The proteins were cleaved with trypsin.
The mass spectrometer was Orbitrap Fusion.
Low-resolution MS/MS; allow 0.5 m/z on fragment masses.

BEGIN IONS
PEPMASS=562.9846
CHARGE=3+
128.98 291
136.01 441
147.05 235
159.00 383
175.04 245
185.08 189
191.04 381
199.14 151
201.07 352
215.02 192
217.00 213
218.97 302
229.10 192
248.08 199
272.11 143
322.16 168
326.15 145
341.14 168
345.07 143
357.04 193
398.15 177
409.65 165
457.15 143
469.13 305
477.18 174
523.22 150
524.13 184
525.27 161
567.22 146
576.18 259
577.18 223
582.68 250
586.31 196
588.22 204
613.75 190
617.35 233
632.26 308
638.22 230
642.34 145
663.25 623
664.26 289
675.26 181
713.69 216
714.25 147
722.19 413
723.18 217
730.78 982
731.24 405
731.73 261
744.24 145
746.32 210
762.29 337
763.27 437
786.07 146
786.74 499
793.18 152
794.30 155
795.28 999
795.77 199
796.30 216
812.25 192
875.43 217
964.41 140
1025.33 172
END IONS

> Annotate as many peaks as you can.
y1-H2O (128.98), y1 (147.05), b2 (159.00), y2 (248.08), b3 (272.11), b5 (457.15), y5 (477.18), b7-H2O (567.22), y6 (576.18), y7 (663.25), y7 M+1 (664.26), y8 (762.29), b10-H2O (794.30), b10 (812.25), y9 (875.43)

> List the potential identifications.
SAIANGAVGAIVSVSAATK
Probability correct: 99%
Other contenders: -